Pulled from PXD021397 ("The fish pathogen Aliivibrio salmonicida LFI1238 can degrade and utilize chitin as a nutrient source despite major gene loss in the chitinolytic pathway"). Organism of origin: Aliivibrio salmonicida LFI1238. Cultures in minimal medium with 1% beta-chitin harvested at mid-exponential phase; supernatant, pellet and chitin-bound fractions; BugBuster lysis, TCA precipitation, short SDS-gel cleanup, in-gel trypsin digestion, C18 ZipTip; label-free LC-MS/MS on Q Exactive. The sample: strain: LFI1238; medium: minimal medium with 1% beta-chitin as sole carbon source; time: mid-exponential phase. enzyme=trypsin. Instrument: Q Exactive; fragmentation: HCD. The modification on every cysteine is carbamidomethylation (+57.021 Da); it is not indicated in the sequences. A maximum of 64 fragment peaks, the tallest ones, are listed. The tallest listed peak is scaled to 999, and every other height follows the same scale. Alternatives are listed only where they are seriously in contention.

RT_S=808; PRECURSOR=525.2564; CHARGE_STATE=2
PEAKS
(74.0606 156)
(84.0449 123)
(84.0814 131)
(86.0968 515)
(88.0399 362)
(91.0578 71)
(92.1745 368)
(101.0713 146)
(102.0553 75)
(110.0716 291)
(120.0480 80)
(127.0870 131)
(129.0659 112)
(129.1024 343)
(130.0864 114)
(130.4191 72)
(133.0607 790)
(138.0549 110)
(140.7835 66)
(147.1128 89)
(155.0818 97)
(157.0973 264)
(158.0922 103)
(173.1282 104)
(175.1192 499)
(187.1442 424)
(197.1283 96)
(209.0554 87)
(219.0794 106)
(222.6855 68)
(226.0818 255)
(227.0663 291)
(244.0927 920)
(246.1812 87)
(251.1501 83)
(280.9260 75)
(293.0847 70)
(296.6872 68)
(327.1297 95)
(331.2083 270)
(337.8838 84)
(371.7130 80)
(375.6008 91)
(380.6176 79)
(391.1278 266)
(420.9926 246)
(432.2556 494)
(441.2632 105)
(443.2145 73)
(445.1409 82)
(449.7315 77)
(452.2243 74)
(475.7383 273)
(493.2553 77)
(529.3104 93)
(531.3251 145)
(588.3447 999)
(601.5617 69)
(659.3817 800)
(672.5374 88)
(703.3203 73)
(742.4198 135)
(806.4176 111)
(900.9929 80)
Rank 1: DQM[Oxidation]AGVTGVR
Estimated probability: 0.99
Lower-ranked matches: none
Mods: oxidation on M3 | Monoisotopic mass: 1048.4971 Da | Precursor error: +1.1 ppm | Share of listed intensity explained: 55% | Cleavages seen: 7 of 9 | Organism: Aliivibrio salmonicida | Order not shown by the fragments: D1-Q2, G8-V9
Marked peaks: 588.3447 (y6); 244.0927 (b2); 659.3817 (y7); 175.1192 (y1); 432.2556 (y4); 88.0399 (a1); 129.1024 (internal GV-CO); 227.0663 (b2-NH3); 331.2083 (y3); 391.1278 (b3); 157.0973 (internal GV); 226.0818 (b2-H2O); 74.0606 (immonium T); 101.0713 (immonium Q); 531.3251 (y5); 742.4198 (y8-CH4SO); 84.0449 (immonium Q-NH3); 129.0659 (internal AG); 806.4176 (y8); 219.0794 (internal M[Oxidation]A); 158.0922 (y1-NH3); 327.1297 (b3-CH4SO); 445.1409 (b4-NH3); 493.2553 (prec-CH4SO²⁺)